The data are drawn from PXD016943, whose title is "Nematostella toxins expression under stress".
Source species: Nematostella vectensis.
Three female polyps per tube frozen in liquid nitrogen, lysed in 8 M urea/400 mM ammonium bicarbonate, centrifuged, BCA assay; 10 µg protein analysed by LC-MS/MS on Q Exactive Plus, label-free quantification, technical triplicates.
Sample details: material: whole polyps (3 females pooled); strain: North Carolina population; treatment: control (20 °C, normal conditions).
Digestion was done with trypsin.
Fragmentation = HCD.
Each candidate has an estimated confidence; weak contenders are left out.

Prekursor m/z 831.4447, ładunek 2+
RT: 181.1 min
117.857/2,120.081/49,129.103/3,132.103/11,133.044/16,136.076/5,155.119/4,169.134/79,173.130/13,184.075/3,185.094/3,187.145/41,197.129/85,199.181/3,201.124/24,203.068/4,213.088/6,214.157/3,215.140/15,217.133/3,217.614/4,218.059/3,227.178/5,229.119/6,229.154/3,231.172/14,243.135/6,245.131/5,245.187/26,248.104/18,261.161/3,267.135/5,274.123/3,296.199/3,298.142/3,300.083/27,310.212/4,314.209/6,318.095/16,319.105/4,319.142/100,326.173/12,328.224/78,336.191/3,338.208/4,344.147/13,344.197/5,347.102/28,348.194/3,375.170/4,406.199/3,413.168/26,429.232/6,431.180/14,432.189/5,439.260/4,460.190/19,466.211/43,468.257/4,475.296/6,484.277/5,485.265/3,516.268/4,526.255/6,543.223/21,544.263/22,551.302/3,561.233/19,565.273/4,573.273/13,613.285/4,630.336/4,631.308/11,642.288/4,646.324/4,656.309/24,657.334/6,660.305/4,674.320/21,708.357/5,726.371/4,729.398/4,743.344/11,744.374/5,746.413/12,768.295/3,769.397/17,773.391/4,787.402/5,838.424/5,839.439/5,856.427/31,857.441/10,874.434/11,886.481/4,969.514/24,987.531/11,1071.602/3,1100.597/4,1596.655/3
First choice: TIC(cam)GEILSLLDDSLI
Confidence: 99%
Modified residues: carbamidomethylation on C3 | Chemical formula: C72H124N16O26S | Theoretical neutral mass: 1660.8593 Da | Precursor mass error: +9.3 ppm | Explained intensity: 42% | Bond coverage: 11 of 14 | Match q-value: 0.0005 | Source protein: 14-3-3 domain-containing protein (NEMVEDRAFT_v1g104509, A7S4S2) | Residues: 96-110 | Species: Nematostella vectensis | Order taken from the database: T1-I2, D11-S13
Identified fragments: y1 132.103 | imm C(cam) 133.044 | a2 187.145 | b2-H2O 197.129 | b2 215.140 | y2-H2O 227.178 | y2 245.187 | DDS-H2O internal 300.083 | y3-H2O 314.209 | DDS internal 318.095 | LDD internal 344.147 | C(cam)GE internal 347.102 | b3 375.170 | y4-H2O 429.232 | LDDS internal 431.180 | b4 432.189 | b5-H2O 543.223 | y5-H2O 544.263 | b5 561.233 | a6 646.324 | b6-H2O 656.309 | y6-H2O 657.334 | b6 674.320 | b7-H2O 769.397 | b7 787.402 | b8-H2O 856.427 | b8 874.434 | b9-H2O 969.514 | b9 987.531 | b10 1100.597